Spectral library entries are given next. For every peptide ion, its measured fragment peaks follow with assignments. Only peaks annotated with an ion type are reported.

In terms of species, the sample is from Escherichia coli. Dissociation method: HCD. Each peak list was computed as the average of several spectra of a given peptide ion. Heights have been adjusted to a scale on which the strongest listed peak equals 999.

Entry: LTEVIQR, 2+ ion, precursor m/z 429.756
72.081: 409 [imm V], 74.060: 56 [imm T], 84.045: 86 [imm E-H2O], 86.097: 999 [imm L/I], 101.071: 51 [imm Q], 102.055: 92 [imm E], 112.087: 22 [imm R-NH3], 158.092: 29 [y1-NH3],
175.119: 180 [y1], 187.144: 135 [a2], 197.128: 162 [b2-H2O], 201.123: 33 [internal EV-CO], 203.102: 41 [internal TE-CO], 213.086: 21 [internal TE-H2O], 215.139: 68 [b2], 229.117: 21 [internal EV],
231.097: 56 [internal TE], 242.150: 31 [internal IQ], 286.150: 69 [y2-NH3], 303.177: 42 [y2], 326.172: 24 [b3-H2O], 330.164: 20 [internal TEV], 399.235: 18 [y3-NH3], 416.261: 80 [y3],
515.330: 93 [y4], 644.373: 83 [y5], 745.418: 28 [y6]
Posterior probability: 0.99

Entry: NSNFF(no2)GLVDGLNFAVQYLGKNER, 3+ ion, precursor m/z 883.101
101.071: 136 [imm Q], 102.055: 75 [imm E], 120.081: 999 [imm F], 136.075: 361 [imm Y], 175.118: 247 [y1], 185.055: 90 [b2-NH3], 202.081: 299 [b2], 285.155: 65 [internal GLN],
316.125: 132 [b3], 418.203: 94 [y3], 463.192: 110 [b4], 603.319: 226 [y5], 716.404: 166 [y6], 879.466: 183 [y7], 1007.526: 149 [y8], 1106.593: 120 [y9],
1177.632: 70 [y10]
Posterior probability: 0.99